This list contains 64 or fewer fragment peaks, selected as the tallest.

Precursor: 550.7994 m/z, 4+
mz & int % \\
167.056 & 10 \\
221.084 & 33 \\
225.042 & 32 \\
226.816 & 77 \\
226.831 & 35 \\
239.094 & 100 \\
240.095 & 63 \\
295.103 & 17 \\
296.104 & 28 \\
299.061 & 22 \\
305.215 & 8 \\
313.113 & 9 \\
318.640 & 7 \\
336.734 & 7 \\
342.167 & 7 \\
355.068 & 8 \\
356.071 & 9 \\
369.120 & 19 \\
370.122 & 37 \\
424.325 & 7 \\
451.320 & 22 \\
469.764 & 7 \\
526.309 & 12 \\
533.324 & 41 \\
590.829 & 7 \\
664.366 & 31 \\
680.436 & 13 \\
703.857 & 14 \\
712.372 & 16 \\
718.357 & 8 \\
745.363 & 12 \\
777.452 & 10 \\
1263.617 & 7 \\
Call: (tmtpro)-LDMLNEELSDK(tmtpro)ER
How sure: 99%
Molecular formula: C81[13C]14H160N20[15N]4O32S | Precursor error: -0.8 ppm | Explained intensity: 20% | Precursor neutral mass: 2199.168 Da
Matched peaks: 469.764 y5++ | 526.309 y6++ | 590.829 y7++ | 712.372 y9++ | 533.324 b2+ | 664.366 b3+ | 777.452 b4+ | 703.857 y9-NH3++ | 305.215 whole tag

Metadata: Proteolysis was carried out with trypsin. Measurements were performed with Orbitrap Fusion Lumos as the instrument.